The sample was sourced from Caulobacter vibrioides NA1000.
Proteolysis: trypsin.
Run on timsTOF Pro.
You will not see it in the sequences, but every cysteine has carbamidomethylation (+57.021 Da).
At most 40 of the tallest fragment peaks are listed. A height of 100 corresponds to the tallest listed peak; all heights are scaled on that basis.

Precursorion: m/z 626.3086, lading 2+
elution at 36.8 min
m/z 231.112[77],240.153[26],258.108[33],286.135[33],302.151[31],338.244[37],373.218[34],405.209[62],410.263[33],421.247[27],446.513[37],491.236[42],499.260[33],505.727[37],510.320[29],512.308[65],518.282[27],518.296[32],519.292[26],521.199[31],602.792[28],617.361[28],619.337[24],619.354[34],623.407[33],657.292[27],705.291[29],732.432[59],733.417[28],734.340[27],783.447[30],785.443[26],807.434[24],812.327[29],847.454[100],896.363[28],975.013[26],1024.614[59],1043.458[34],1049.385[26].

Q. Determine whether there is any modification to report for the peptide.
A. Negative.

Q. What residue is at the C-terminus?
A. R = arginine.

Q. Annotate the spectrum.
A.
405.209 → y3 +ETR
518.296 → y4 +I
619.337 → y5 +T
732.432 → y6 +I
847.454 → y7 +D
258.108 → b3 +GAE
734.340 → b7

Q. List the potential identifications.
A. GAEFDITIETR
Confidence: good

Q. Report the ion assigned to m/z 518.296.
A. Ion: y4. m/z: 518.296. Corresponds to the last 4 residues (IETR), charge 1+.

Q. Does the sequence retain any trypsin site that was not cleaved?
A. None.

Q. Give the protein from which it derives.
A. L-threonine dehydratase catabolic TdcB (CCNA_03750, A0A0H3CE74), residues 368 to 378.

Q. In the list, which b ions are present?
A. b3 and b7.